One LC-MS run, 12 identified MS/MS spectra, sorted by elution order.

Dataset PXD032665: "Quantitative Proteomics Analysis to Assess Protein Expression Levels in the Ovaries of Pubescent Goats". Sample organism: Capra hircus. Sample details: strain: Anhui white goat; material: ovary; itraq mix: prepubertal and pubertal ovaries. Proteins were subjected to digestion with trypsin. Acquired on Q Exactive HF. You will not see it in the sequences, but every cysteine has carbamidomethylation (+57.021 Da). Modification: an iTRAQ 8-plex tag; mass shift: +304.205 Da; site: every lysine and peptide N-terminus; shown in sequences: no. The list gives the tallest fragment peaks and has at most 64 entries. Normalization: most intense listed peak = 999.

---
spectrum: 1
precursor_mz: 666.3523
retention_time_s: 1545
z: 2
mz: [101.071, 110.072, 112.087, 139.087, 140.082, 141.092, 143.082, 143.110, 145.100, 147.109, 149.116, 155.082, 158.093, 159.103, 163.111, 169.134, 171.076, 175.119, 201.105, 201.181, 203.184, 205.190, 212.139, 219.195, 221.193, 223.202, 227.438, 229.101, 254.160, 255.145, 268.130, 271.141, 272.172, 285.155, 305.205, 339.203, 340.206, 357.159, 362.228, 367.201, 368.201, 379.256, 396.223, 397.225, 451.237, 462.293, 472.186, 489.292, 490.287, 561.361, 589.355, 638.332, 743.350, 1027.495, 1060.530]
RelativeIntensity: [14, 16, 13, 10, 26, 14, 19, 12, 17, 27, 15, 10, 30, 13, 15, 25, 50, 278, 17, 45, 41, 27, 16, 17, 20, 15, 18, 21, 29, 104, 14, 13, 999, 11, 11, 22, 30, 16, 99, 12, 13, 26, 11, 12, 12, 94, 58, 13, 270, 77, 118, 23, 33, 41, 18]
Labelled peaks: 175.119 = y1 +R, 272.172 = y2 +P, 743.350 = y6, 362.228 = b1 +G, 490.287 = b2 +Q, 589.355 = b3 +V, 1060.530 = b7, 158.093 = y1-NH3, 254.160 = y2-H2O, 255.145 = y2-NH3, 462.293 = a2, 561.361 = a3, 357.159 = internal PMQ, 101.071 = imm(Q), 112.087 = imm(R-NH3)
Best match: GQVPMQDPR
Confidence: 95%
Mods: only the fixed ones; Error: -5.2 ppm; Bond coverage: 5 of 8

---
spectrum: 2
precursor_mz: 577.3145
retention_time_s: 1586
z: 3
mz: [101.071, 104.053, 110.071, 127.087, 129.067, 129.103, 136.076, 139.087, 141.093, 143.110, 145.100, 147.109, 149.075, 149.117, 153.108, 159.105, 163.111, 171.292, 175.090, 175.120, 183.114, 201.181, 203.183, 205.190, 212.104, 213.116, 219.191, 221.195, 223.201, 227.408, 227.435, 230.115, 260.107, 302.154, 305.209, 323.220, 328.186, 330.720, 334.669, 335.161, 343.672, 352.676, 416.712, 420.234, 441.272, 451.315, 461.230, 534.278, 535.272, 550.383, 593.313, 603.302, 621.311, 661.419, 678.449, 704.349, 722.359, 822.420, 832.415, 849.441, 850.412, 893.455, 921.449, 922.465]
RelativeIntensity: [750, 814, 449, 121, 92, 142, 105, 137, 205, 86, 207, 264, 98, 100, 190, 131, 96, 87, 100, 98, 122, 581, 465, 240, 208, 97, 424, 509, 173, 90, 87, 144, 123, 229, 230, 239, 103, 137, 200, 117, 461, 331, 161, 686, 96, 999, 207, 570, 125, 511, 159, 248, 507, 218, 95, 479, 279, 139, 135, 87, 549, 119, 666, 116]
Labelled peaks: 451.315 = y1 +K, 550.383 = y2 +V, 678.449 = y3 +Q, 420.234 = b1 +D, 534.278 = b2 +N, 621.311 = b3 +S, 722.359 = b4 +T, 850.412 = b5 +Q, 921.449 = b6 +A, 661.419 = y3-NH3, 603.302 = b3-H2O, 704.349 = b4-H2O, 832.415 = b5-H2O, 593.313 = a3, 822.420 = a5, 893.455 = a6, 260.107 = internal MQ, 101.071 = imm(Q), 104.053 = imm(M), 305.209 = tag ion
Best match: DNSTQAMQVK
Confidence: 99%
Mods: only the fixed ones; Error: -4.2 ppm; Bond coverage: 9 of 9

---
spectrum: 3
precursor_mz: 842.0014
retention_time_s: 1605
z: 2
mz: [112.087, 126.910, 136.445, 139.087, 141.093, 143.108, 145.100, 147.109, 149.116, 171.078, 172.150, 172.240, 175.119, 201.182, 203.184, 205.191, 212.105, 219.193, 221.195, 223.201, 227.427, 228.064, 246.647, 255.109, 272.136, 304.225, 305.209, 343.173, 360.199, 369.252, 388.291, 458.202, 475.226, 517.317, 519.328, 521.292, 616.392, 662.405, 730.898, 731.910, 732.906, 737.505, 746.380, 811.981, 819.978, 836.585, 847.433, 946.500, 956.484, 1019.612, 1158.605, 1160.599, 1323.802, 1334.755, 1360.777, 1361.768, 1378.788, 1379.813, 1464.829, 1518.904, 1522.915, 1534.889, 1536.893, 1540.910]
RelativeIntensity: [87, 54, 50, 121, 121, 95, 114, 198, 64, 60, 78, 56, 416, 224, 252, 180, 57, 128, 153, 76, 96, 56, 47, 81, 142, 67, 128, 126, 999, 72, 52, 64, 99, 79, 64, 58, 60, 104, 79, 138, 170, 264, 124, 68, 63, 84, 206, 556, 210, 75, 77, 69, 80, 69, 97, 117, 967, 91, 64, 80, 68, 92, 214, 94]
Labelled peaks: 175.119 = y1 +R, 360.199 = y3 +AN, 475.226 = y4 +D, 746.380 = y7 +GTL, 847.433 = y8 +T, 946.500 = y9 +V, 737.505 = b1 +K, 836.585 = b2 +V, 1323.802 = b7, 662.405 = b7²⁺, 272.136 = y2-NH3, 343.173 = y3-NH3, 458.202 = y4-NH3, 112.087 = imm(R-NH3)
Best match: KVTGTLDANR
Confidence: 99%
Mods: only the fixed ones; Error: -3.2 ppm; Bond coverage: 6 of 9

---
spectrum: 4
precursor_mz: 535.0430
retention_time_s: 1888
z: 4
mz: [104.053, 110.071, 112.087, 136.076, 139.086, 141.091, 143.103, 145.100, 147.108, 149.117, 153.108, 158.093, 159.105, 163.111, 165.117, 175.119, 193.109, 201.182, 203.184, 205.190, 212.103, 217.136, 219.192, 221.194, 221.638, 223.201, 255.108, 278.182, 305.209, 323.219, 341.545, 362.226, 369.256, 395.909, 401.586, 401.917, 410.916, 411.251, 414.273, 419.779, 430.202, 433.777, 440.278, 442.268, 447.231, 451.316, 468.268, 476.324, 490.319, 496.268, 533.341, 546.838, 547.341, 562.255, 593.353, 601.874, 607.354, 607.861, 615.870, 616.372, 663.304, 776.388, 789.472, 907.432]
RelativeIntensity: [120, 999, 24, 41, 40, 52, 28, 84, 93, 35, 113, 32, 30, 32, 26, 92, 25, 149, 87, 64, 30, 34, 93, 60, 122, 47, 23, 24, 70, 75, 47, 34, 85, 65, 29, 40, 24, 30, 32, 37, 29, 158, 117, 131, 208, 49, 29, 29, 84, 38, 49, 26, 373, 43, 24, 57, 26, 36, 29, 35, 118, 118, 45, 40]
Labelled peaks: 175.119 = y1 +R, 447.231 = y4 +TGN, 562.255 = y5 +D, 663.304 = y6 +T, 776.388 = y7 +L, 907.432 = y8 +M, 369.256 = b1²⁺ +K, 433.777 = b2²⁺ +E, 490.319 = b3²⁺ +L, 547.341 = b4²⁺ +N, 615.870 = b5²⁺ +H, 410.916 = b5³⁺, 158.093 = y1-NH3, 430.202 = y4-NH3, 607.354 = b5-NH3²⁺, 104.053 = imm(M), 110.071 = imm(H), 112.087 = imm(R-NH3), 305.209 = tag ion, 411.251 = b5³⁺ iso1, 607.861 = b5-NH3²⁺ iso1, 616.372 = b5²⁺ iso1
Best match: KELNHMLTDTGNR
Confidence: 99%
Mods: only the fixed ones; Error: -6.6 ppm; Bond coverage: 10 of 12

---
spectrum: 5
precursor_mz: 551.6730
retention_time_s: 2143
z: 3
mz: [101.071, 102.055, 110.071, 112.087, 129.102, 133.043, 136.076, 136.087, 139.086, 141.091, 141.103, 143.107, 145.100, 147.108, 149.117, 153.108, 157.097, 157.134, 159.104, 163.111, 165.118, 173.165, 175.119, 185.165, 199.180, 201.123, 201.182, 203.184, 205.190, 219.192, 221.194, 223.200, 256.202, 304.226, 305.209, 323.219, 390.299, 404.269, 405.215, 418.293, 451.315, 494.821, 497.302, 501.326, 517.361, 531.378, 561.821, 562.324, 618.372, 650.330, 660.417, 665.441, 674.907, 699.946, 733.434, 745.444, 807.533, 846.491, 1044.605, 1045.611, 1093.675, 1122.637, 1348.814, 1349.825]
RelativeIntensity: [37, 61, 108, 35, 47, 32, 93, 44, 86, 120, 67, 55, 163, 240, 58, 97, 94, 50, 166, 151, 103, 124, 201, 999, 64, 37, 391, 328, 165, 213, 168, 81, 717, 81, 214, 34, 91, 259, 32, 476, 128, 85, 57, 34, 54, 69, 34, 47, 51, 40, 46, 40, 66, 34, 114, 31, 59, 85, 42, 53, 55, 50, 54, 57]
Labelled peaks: 175.119 = y1 +R, 807.533 = y4 +ISK, 404.269 = y4²⁺, 497.302 = y6²⁺ +AD, 1122.637 = y7 +E, 561.821 = y7²⁺, 618.372 = y8²⁺ +I, 418.293 = b1 +L, 531.378 = b2 +I, 660.417 = b3 +E, 846.491 = b5 +AD, 390.299 = a1, 102.055 = imm(E), 112.087 = imm(R-NH3), 305.209 = tag ion
Best match: LIEADISKR
Confidence: 95%
Mods: only the fixed ones; Error: -6.7 ppm; Bond coverage: 5 of 8

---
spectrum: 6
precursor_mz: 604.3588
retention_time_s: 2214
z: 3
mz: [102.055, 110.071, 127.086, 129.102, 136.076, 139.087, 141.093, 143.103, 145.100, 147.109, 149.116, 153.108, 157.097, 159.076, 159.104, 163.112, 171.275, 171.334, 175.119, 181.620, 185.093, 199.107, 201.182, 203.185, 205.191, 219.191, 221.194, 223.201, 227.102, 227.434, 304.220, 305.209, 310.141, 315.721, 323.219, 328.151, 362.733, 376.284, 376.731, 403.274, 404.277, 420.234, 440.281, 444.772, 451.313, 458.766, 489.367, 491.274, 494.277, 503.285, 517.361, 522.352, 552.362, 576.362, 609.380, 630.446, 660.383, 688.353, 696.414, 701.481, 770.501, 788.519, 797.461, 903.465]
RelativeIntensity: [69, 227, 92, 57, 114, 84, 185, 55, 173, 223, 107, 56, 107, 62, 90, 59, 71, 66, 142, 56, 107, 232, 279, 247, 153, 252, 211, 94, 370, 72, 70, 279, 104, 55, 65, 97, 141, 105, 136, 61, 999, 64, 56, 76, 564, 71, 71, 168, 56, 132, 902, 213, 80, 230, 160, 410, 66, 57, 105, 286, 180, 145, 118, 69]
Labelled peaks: 451.313 = y1 +K, 522.352 = y2 +A, 609.380 = y3 +S, 696.414 = y4 +S, 797.461 = y5 +T, 404.277 = b1 +V, 517.361 = b2 +I, 630.446 = b3 +L, 701.481 = b4 +A, 788.519 = b5 +S, 770.501 = b5-H2O, 376.284 = a1, 489.367 = a2, 159.076 = internal AS, 199.107 = internal PE-CO, 227.102 = internal PE, 328.151 = internal PET, 102.055 = imm(E), 305.209 = tag ion
Best match: VILASPETSSAK
Confidence: 99%
Mods: only the fixed ones; Error: -6.4 ppm; Bond coverage: 10 of 11

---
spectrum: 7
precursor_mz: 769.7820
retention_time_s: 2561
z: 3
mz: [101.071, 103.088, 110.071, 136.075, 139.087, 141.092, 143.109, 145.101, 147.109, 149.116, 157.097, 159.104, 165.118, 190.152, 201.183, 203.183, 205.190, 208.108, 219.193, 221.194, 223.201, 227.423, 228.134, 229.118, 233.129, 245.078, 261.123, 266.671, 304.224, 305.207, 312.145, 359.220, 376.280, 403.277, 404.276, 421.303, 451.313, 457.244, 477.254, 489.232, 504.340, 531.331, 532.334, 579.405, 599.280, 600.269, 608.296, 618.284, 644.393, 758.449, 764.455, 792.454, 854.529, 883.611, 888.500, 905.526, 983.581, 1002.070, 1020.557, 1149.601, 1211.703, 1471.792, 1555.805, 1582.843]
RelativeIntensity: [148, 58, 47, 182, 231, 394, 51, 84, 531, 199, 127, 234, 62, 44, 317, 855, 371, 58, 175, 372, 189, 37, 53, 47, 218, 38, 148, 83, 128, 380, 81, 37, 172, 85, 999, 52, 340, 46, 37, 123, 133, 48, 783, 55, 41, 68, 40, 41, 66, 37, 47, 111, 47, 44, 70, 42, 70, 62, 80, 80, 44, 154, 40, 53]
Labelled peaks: 451.313 = y1 +K, 883.611 = y2 +K, 644.393 = y5²⁺ +EFQ, 758.449 = y7²⁺ +LD, 888.500 = y9²⁺ +PY, 404.276 = b1 +V, 532.334 = b2 +Q, 792.454 = b4 +PY, 905.526 = b5 +L, 1020.557 = b6 +D, 1149.601 = b7 +E, 376.280 = a1, 504.340 = a2, 764.455 = a4, 489.232 = internal PYLD, 101.071 = imm(Q), 136.075 = imm(Y)
Best match: VQPYLDEFQKK
Confidence: 99%
Mods: only the fixed ones; Error: -7.0 ppm; Bond coverage: 8 of 10

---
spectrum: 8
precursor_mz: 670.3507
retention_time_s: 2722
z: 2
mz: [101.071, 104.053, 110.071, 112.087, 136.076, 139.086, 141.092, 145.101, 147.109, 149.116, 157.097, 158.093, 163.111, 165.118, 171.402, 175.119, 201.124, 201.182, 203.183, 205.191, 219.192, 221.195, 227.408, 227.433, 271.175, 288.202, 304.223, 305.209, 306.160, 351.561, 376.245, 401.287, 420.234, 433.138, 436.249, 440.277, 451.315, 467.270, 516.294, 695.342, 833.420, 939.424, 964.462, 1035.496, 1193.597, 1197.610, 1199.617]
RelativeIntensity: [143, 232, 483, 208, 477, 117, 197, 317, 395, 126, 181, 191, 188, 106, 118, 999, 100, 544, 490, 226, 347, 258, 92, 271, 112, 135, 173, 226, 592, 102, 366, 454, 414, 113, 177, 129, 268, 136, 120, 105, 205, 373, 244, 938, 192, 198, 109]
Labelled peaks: 175.119 = y1 +R, 288.202 = y2 +L, 401.287 = y3 +I, 833.420 = y7, 964.462 = y8 +M, 376.245 = b1 +A, 695.342 = b4 +MGM, 939.424 = b6 +ED, 158.093 = y1-NH3, 271.175 = y2-NH3, 433.138 = internal GMED, 104.053 = imm(M), 112.087 = imm(R-NH3)
Best match: AMGMEDILR
Confidence: 99%
Mods: only the fixed ones; Error: -5.5 ppm; Bond coverage: 6 of 8

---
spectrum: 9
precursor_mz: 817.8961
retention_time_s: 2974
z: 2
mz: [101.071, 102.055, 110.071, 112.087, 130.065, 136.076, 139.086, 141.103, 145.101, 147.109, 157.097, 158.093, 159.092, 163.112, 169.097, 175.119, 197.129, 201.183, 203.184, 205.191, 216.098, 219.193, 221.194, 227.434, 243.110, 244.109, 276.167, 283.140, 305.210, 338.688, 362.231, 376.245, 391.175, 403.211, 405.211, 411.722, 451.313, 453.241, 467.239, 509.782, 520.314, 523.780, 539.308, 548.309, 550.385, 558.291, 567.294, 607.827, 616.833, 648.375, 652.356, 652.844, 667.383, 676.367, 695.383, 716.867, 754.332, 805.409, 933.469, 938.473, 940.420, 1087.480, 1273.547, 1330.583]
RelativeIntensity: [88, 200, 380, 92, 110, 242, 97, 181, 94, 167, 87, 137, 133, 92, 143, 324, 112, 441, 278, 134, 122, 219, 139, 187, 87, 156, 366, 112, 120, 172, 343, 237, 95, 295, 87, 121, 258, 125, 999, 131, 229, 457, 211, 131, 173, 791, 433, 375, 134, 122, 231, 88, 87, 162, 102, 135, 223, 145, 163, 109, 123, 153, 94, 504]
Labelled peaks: 175.119 = y1 +R, 276.167 = y2 +T, 405.211 = y3 +E, 754.332 = y6 +GYE, 940.420 = y7 +W, 1087.480 = y8 +F, 1273.547 = y9 +W, 362.231 = b1 +G, 548.309 = b2 +W, 695.383 = b3 +F, 938.473 = b5 +WG, 158.093 = y1-NH3, 520.314 = a2, 667.383 = a3, 391.175 = internal FWG, 102.055 = imm(E), 112.087 = imm(R-NH3), 136.076 = imm(Y), 159.092 = imm(W), 305.210 = tag ion
Best match: GWFWGYEETR
Confidence: 99%
Mods: only the fixed ones; Error: -3.4 ppm; Bond coverage: 8 of 9

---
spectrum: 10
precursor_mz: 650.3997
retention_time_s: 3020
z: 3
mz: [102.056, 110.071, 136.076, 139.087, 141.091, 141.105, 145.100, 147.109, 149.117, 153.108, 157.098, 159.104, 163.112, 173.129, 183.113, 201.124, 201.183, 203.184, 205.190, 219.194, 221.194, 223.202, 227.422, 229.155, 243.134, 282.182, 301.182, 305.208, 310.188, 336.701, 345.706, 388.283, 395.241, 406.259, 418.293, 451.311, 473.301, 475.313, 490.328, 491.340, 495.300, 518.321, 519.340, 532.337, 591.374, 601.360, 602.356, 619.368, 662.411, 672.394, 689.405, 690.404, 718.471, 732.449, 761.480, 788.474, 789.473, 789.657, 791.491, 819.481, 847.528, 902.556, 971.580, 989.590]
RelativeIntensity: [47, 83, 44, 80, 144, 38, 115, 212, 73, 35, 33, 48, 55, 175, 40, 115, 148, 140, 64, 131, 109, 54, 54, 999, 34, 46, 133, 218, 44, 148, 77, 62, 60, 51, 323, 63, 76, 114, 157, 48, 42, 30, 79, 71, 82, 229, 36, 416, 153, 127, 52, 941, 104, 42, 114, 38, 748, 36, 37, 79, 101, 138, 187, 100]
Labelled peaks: 229.155 = y2 +PL, 718.471 = y4 +GK, 418.293 = b1 +L, 475.313 = b2 +G, 532.337 = b3 +G, 619.368 = b4 +S, 690.404 = b5 +A, 789.473 = b6 +V, 902.556 = b7 +I, 989.590 = b8 +S, 601.360 = b4-H2O, 672.394 = b5-H2O, 971.580 = b8-H2O, 591.374 = a4, 662.411 = a5, 761.480 = a6, 173.129 = internal IS-CO, 183.113 = internal IS-H2O, 201.124 = internal IS, 243.134 = internal LE, 490.328 = internal GK, 732.449 = internal LEGK, 102.056 = imm(E), 305.208 = tag ion
Best match: LGGSAVISLEGKPL
Confidence: 99%
Mods: only the fixed ones; Error: -2.3 ppm; Bond coverage: 10 of 13

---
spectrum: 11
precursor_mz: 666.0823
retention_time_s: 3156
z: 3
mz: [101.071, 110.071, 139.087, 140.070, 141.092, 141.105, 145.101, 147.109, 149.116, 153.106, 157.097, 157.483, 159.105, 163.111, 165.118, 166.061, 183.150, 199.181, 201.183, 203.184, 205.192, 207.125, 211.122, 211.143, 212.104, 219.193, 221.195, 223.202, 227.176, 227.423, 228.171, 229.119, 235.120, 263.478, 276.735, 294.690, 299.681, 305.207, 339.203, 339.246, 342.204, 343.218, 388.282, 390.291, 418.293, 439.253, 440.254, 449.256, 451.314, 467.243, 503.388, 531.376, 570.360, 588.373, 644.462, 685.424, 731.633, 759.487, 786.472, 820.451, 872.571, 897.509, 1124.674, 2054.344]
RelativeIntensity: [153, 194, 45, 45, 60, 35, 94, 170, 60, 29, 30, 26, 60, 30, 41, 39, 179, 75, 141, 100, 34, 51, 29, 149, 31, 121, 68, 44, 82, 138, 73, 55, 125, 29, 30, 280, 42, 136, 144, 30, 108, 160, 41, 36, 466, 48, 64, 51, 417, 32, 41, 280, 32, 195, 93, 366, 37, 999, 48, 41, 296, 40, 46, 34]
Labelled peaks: 451.314 = y1 +K, 588.373 = y2 +H, 294.690 = y2²⁺, 685.424 = y3 +P, 343.218 = y3²⁺, 786.472 = y4 +T, 1124.674 = y7 +PLQ, 418.293 = b1 +L, 531.376 = b2 +L, 644.462 = b3 +L, 759.487 = b4 +D, 872.571 = b5 +I, 570.360 = y2-H2O, 897.509 = y5-NH3, 449.256 = y5-NH3²⁺, 503.388 = a2, 183.150 = internal IP-CO, 211.143 = internal IP, 227.176 = internal LL, 229.119 = internal LD, 339.203 = internal PLQ, 439.253 = internal LDIP, 101.071 = imm(Q), 110.071 = imm(H)
Best match: LLLDIPLQTPHK
Confidence: 99%
Mods: only the fixed ones; Error: -4.6 ppm; Bond coverage: 9 of 11

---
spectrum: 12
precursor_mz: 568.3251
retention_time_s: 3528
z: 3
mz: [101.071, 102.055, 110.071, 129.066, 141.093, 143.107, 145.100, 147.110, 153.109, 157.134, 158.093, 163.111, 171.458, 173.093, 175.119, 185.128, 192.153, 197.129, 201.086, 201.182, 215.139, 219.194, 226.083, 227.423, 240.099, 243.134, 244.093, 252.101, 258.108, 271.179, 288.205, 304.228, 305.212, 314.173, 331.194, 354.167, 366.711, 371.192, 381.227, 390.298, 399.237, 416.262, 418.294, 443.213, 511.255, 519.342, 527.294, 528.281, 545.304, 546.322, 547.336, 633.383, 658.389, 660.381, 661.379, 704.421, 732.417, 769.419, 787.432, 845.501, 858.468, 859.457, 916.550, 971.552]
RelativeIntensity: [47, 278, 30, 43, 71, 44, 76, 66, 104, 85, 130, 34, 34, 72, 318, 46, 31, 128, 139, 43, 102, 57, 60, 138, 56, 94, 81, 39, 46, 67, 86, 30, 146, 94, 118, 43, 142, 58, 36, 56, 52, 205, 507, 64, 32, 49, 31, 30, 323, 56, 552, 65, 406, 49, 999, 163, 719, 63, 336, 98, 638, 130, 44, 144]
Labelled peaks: 175.119 = y1 +R, 288.205 = y2 +L, 416.262 = y3 +Q, 545.304 = y4 +E, 658.389 = y5 +L, 787.432 = y6 +E, 858.468 = y7 +A, 971.552 = y8 +L, 418.294 = b1 +L, 547.336 = b2 +E, 661.379 = b3 +N, 732.417 = b4 +A, 845.501 = b5 +L, 916.550 = b6 +A, 158.093 = y1-NH3, 271.179 = y2-NH3, 399.237 = y3-NH3, 527.294 = y4-H2O, 528.281 = y4-NH3, 769.419 = y6-H2O, 390.298 = a1, 519.342 = a2, 633.383 = a3, 704.421 = a4, 157.134 = internal AL-CO, 173.093 = internal AE-CO, 185.128 = internal AL, 201.086 = internal AE, 215.139 = internal EL-CO, 226.083 = internal EN-H2O, 240.099 = internal EQ-H2O, 243.134 = internal EL, 244.093 = internal EN, 258.108 = internal EQ, 314.173 = internal LAE, 371.192 = internal LEQ, 443.213 = internal AELE, 101.071 = imm(Q), 102.055 = imm(E), 305.212 = tag ion
Best match: LENALAELEQLR
Confidence: 99%
Mods: only the fixed ones; Error: -2.0 ppm; Bond coverage: 11 of 11